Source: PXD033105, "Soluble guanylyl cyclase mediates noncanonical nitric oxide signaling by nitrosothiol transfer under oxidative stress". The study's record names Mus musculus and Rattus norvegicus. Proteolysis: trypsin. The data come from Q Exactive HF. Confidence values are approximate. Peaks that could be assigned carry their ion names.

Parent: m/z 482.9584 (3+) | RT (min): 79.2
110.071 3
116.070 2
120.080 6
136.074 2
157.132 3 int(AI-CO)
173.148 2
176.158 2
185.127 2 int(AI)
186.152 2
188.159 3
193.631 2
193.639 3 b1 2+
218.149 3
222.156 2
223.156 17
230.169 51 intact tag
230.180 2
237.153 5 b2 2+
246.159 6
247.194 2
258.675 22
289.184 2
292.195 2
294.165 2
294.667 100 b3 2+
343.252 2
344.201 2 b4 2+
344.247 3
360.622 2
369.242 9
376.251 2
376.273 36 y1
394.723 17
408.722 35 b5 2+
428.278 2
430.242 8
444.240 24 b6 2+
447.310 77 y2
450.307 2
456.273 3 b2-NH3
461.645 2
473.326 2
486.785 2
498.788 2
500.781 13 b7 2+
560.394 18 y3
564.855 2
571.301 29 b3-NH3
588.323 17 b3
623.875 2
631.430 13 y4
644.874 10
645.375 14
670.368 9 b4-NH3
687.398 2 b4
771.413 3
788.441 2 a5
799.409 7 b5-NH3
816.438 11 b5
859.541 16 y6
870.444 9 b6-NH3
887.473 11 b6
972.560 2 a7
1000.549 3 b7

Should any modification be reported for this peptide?
Affirmative: a TMT 6/10/11-plex tag on the N-terminus and a TMT 6/10/11-plex tag on K9.

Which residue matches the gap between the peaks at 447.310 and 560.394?
It works out to 113.084, which fits leucine or isoleucine (L/I) (residue mass 113.084).

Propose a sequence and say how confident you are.
(+229.16)-RSDVEAIAK(+229.16) (secure, 99%)

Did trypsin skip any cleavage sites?
Number missed: 1, directly after R1.